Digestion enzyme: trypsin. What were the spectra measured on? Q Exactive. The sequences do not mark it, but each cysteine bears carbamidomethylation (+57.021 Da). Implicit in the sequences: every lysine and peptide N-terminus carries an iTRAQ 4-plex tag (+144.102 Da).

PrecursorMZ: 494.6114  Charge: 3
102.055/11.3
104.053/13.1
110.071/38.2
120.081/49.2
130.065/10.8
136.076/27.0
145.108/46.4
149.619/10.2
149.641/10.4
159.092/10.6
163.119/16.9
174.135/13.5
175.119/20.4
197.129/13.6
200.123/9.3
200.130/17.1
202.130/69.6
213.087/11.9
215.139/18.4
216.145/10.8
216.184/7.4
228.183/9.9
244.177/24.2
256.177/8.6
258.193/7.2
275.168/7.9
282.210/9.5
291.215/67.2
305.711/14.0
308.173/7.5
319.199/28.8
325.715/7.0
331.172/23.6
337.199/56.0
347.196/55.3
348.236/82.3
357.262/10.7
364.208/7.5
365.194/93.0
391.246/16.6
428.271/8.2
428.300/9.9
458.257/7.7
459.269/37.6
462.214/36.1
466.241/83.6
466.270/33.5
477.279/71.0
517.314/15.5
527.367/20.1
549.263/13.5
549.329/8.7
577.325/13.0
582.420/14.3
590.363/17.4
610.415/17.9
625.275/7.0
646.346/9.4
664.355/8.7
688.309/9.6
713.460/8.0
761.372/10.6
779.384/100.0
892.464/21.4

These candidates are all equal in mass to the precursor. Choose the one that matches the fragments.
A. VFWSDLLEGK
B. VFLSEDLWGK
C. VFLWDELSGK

VFWSDLLEGK, option A.

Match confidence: very high, 99%
Peak identities: 102.055 -> Imm-E; 120.081 -> Imm-F; 145.108 -> intact tag; 159.092 -> Imm-W; 216.184 -> a1; 244.177 -> b1; 291.215 -> y1; 348.236 -> y2; 391.246 -> b2; 459.269 -> y3-H2O; 477.279 -> y3; 549.329 -> a3; 577.325 -> b3; 590.363 -> y4; 646.346 -> b4-H2O; 664.355 -> b4; 761.372 -> b5-H2O; 779.384 -> b5; 892.464 -> b6